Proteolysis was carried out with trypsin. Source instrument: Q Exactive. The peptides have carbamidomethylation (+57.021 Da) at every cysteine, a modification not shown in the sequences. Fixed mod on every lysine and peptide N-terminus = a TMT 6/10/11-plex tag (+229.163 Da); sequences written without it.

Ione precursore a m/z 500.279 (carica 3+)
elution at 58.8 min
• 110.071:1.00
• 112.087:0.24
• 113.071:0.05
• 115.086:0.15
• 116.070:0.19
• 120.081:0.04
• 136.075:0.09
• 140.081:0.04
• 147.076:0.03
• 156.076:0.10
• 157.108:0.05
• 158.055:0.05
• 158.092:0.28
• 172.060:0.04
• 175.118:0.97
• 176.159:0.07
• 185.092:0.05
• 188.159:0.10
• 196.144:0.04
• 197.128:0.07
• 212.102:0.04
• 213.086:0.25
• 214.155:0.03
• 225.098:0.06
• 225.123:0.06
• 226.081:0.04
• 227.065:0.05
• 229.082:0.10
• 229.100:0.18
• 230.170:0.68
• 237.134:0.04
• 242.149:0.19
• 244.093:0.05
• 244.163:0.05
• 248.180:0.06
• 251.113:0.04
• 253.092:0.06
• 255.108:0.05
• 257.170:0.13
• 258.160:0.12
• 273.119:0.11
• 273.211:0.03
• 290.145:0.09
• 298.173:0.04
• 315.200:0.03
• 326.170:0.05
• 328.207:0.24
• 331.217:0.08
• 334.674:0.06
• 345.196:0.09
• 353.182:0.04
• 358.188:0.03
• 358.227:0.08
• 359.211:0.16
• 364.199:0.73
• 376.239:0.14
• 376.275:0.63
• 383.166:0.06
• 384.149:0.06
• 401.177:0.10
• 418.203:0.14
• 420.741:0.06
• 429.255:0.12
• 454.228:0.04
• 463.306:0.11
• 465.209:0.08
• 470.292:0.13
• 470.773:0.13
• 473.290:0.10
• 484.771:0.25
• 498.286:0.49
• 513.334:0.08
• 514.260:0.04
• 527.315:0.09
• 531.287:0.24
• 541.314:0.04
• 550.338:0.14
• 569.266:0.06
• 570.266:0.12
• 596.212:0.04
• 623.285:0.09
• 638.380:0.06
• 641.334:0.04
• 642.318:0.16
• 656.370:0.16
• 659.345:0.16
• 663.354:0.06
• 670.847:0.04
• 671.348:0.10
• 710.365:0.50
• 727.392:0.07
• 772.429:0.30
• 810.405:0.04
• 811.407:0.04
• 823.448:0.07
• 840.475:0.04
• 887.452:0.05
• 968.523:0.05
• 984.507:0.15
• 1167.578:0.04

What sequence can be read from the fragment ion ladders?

The precursor at m/z 500.279 with charge 3+ has a neutral mass of 1497.815 Da.

We read the y series from the C-terminus, starting from water plus a proton (19.018):
y1 175.118: +156.100 = R
y2 290.145: +115.027 = D
y3 418.203: +128.058 = Q
y4 531.287: +113.084 = L/I
y5 659.345: +128.058 = Q
y6 772.429: +113.084 = L/I
y7 887.452: +115.023 = D
y8 984.507: +97.055 = P
Subtracting the last y ion from MH+: 514.32 = tentatively E + R, or V + W, after taking off the terminal +229.16, order unknown

Start at 1.007 (a proton) and follow the b series from the N-terminus:
b1 359.211: +358.204 = E with the terminal +229.16
b ion 727.392: +368.181 = a gap of unknown composition
b ion 840.475: +113.083 = L/I

Joining the ladders at b 359.211 and y 984.507: 156.11 = R

Answer: the peptide is ERPDLQLQDR, with calculated mass 1497.810 Da. These steps cannot tell L from I.

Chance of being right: 0.99
Labelled peaks:
* 175.118 = y1
* 290.145 = y2
* 418.203 = y3
* 531.287 = y4
* 659.345 = y5
* 772.429 = y6
* 887.452 = y7
* 984.507 = y8
* 359.211 = b1
* 258.160 = b2²⁺
* 727.392 = b4
* 364.199 = b4²⁺
* 840.475 = b5
* 420.741 = b5²⁺
* 484.771 = b6²⁺
* 541.314 = b7²⁺
* 157.108 = y1-H2O
* 158.092 = y1-NH3
* 273.119 = y2-NH3
* 401.177 = y3-NH3
* 514.260 = y4-NH3
* 641.334 = y5-H2O
* 642.318 = y5-NH3
* 498.286 = b2-NH3
* 298.173 = b3-NH3²⁺
* 710.365 = b4-NH3
* 823.448 = b5-NH3
* 331.217 = a1
* 185.092 = int(PD-CO)
* 213.086 = int(PD)
* 214.155 = int(LQ-CO)
* 242.149 = int(LQ)
* 244.093 = int(QD)
* 326.170 = int(PDL)
* 454.228 = int(PDLQ)
* 112.087 = Imm-R-NH3
* 230.170 = whole tag